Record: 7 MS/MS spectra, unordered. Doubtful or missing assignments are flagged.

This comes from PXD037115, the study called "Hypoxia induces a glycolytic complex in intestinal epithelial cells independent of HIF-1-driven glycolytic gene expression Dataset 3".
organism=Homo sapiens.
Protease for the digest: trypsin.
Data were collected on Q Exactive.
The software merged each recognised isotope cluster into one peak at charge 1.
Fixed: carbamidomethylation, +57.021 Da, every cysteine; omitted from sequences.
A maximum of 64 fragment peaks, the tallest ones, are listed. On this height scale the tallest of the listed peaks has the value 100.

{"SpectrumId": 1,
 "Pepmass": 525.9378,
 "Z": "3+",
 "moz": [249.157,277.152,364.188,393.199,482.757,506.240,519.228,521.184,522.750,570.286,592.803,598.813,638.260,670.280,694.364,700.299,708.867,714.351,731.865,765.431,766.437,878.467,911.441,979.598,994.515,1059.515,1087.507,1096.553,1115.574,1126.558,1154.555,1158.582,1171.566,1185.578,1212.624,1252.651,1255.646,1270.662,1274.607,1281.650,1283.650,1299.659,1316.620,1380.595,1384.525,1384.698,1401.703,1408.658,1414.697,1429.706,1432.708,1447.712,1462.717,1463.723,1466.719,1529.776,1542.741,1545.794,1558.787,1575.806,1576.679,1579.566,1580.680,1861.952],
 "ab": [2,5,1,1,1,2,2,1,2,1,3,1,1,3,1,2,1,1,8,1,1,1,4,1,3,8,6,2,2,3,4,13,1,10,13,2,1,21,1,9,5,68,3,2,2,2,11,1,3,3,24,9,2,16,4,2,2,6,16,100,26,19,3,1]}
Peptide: unidentified

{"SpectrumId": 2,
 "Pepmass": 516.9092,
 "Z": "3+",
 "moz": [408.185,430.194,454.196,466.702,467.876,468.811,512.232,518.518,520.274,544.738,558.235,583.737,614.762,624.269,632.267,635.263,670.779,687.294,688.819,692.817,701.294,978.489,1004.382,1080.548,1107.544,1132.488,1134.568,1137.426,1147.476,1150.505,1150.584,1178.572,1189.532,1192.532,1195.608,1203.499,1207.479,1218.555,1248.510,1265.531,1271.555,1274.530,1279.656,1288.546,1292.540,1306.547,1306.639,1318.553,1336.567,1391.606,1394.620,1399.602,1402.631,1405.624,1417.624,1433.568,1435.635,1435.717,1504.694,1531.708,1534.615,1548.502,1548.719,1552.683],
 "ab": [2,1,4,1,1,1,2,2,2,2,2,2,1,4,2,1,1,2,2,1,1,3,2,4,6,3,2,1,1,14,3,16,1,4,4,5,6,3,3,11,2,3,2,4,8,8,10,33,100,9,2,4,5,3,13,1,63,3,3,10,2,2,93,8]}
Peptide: unassigned

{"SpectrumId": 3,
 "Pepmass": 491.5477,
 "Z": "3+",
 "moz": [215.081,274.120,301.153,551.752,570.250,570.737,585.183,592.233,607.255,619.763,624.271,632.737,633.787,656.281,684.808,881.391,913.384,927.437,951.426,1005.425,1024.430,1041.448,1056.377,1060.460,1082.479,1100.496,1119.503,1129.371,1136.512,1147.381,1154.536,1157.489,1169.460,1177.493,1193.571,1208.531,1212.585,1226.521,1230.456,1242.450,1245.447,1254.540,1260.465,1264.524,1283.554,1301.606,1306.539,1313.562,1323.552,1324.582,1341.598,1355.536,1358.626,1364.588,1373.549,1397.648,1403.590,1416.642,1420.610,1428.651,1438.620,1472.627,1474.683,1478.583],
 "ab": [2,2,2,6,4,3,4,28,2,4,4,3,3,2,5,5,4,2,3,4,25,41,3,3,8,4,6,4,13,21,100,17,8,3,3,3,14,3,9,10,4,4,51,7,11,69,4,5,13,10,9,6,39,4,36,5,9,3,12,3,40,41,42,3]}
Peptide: unidentified

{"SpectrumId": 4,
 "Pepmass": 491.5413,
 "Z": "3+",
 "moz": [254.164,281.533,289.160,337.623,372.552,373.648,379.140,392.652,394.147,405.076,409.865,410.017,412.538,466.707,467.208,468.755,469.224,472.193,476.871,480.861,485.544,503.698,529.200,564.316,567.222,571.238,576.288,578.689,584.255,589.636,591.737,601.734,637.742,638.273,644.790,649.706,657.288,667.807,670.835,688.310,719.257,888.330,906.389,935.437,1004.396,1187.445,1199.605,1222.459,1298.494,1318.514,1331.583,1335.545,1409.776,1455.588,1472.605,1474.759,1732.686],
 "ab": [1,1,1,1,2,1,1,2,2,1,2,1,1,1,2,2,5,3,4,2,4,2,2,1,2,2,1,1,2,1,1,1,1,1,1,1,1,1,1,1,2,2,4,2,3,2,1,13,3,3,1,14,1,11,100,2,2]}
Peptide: none found

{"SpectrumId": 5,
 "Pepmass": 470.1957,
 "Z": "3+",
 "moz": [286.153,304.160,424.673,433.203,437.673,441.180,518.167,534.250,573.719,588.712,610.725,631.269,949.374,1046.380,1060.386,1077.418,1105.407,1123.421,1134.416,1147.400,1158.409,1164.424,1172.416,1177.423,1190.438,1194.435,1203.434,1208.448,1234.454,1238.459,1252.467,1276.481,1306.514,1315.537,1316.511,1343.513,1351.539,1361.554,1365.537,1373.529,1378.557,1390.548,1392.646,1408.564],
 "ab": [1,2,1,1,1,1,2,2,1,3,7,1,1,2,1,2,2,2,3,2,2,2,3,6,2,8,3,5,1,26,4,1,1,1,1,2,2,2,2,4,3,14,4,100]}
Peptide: no confident match

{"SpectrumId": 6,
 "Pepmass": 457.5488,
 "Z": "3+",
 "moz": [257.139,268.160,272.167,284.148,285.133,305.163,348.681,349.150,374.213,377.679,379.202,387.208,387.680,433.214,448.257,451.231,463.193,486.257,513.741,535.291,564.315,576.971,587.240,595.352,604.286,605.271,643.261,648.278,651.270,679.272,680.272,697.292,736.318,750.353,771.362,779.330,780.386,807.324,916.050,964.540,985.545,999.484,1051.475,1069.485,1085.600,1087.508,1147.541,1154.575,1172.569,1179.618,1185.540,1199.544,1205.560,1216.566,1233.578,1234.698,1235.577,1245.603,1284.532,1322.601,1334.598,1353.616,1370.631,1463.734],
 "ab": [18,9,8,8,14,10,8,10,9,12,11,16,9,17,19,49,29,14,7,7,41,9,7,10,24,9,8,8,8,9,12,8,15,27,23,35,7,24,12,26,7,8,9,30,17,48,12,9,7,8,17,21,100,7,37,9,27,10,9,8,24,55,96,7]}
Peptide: HFSVEGQLEFR plus a sodium ion in place of a proton (+21.982 Da), site not determined
Est. probability: 90%
Assigned peaks:
451.231  y3
564.315  y4
999.484  y8
1233.578  y10
285.133  b2
679.272  b6
807.324  b7
305.163  y2-NH3
433.214  y3-H2O
1069.485  y9-NH3
1216.566  y10-NH3
257.139  a2

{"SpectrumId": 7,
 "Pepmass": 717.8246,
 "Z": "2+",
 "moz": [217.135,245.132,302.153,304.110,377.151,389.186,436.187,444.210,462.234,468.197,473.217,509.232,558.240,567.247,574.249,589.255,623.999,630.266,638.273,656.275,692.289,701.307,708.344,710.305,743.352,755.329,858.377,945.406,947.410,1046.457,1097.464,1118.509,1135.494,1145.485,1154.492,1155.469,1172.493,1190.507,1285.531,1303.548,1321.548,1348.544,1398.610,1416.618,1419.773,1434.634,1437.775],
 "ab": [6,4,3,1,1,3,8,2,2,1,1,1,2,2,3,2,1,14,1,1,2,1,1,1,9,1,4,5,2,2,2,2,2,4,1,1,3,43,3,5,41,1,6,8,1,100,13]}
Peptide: LMGSTSDLGHCEK
Est. probability: 99%
Explained intensity: 79%
Bond coverage: 9 of 12
Protein match: Bifunctional phosphoribosylaminoimidazole carboxylase/phosphoribosylaminoimidazole succinocarboxamide synthetase (PAICS, P22234)
Organism: Homo sapiens
Peptide ends: one end was not made by the enzyme
Assigned peaks:
436.187  y3
630.266  y5
743.352  y6
858.377  y7
945.406  y8
1046.457  y9
567.247  y10 2+
1190.507  y11
1321.548  y12
245.132  b2
302.153  b3
389.186  b4
692.289  b7
558.240  y10-H2O 2+
1172.493  y11-H2O
1303.548  y12-H2O
217.135  a2
1434.634  precursor
377.151  int(MGST)